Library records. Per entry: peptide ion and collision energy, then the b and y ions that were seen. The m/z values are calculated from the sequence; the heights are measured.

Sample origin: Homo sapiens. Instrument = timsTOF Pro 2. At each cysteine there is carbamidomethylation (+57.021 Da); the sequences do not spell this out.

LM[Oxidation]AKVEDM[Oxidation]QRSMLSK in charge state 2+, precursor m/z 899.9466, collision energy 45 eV
688.37	100	b6
721.40	52	y6
803.40	72	b7
849.46	100	y7
1111.52	56	y9
1321.62	78	b11

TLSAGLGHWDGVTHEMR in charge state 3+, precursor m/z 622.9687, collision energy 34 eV
337.16	54	y5++
435.20	74	y3
572.26	60	y4
634.29	45	y10++
662.80	57	y11++
673.31	50	y5
716.85	92	b14++
719.34	57	y12++
747.85	40	y13++
772.38	39	y6
783.37	56	y14++
826.88	100	y15++
829.40	73	y7
944.43	59	y8
1130.50	29	y9
1324.59	22	y11

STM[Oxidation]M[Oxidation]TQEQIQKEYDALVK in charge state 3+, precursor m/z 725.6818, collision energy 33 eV
273.17	31	y5++
359.27	68	y3
430.30	92	y4
483.16	30	b4
603.84	78	y10++
667.87	26	y11++
708.39	51	y6
712.26	52	b6
796.42	100	y13++
837.44	16	y7
846.94	39	y14++
873.37	52	b14++
920.46	72	y15++
965.53	39	y8
993.98	69	y16++
1014.97	83	b17++
1093.59	53	y9

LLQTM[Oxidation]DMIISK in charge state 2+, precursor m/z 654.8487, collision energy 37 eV
347.23	82	y3
355.23	54	b3
460.31	50	y4
591.35	73	y5
706.38	97	y6
718.34	59	b6
849.38	43	b7
853.42	89	y7
954.46	34	y8
962.47	34	b8
1075.55	100	b9
1082.52	71	y9
1195.61	27	y10

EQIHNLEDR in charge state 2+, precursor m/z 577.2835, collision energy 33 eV
419.19	44	y3
508.25	49	b4
532.27	88	y4
646.32	100	y5
783.37	34	y6
896.46	33	y7
979.45	94	b8

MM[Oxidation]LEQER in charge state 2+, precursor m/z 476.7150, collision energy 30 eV
279.08	9	b2
304.16	50	y2
392.17	20	b3
432.22	29	y3
521.21	13	b4
561.26	31	y4
674.35	100	y5
821.38	28	y6

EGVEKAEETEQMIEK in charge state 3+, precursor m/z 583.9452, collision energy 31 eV
389.24	25	y3
415.18	58	b4
487.23	63	b9++
520.28	72	y4
614.31	60	b6
648.34	85	y5
668.33	39	y11++
732.85	61	y12++
777.38	55	y6
782.38	47	y13++
810.89	100	y14++
878.43	55	y7
1007.47	37	y8
1102.49	60	b10
1136.51	44	y9
1207.55	8	y10

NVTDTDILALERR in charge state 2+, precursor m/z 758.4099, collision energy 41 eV
214.12	100	b2
531.24	94	b5
644.38	22	y5
646.27	69	b6
757.47	70	y6
759.35	41	b7
870.55	42	y7
943.47	54	b9
985.58	10	y8
1056.56	57	b10
1086.63	56	y9
1185.60	68	b11
1201.65	97	y10
1302.70	44	y11

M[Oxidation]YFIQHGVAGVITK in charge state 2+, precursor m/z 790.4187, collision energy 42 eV
248.16	27	y2
311.11	35	b2
361.24	31	y3
458.17	41	b3
517.33	49	y5
571.26	24	b4
588.37	55	y6
687.44	26	y7
699.32	36	b5
744.46	30	y8
836.38	15	b6
881.52	100	y9
992.47	52	b8
1009.58	51	y10
1063.50	22	b9
1120.52	5	b10
1122.66	19	y11
1219.59	11	b11
1269.73	35	y12
1332.68	33	b12
1433.72	27	b13

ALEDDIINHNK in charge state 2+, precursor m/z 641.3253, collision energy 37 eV
261.16	45	y2
398.21	58	y3
512.26	63	y4
544.22	100	b5
625.34	75	y5
657.31	71	b6
738.43	64	y6
770.39	12	b7
853.45	85	y7
884.44	32	b8
968.48	39	y8
1021.49	46	b9
1097.52	37	y9
1135.54	45	b10